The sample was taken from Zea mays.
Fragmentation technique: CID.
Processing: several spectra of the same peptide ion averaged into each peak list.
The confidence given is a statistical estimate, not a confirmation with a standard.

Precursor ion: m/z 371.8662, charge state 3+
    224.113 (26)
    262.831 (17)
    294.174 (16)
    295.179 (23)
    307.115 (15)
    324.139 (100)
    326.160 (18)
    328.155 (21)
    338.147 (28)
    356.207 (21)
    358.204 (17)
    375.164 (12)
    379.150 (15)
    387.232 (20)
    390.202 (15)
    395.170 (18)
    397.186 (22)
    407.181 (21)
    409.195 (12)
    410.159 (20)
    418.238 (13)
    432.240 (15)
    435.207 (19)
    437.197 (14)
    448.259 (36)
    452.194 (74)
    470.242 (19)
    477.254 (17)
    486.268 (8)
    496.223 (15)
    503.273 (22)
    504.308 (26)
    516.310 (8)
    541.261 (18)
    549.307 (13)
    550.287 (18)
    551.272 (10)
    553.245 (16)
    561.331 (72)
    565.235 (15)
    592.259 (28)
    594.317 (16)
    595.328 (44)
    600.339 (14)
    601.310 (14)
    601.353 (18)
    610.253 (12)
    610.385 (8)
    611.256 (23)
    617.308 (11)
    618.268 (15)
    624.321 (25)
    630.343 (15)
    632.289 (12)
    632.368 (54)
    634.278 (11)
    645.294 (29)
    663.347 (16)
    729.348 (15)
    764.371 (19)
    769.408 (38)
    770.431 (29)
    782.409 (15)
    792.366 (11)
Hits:
1. GTWHAGPLFK (very strong, 99%)
Modifications: none
Theoretical neutral mass: 1112.5767 Da
Matched intensity: 19%
Annotation: 294.174 is y_2+, 504.308 is y_4+, 553.245 is b_5+, 561.331 is y_5+, 592.259 is b_6-H2O+, 610.253 is b_6+, 632.368 is y_6+, 769.408 is y_7+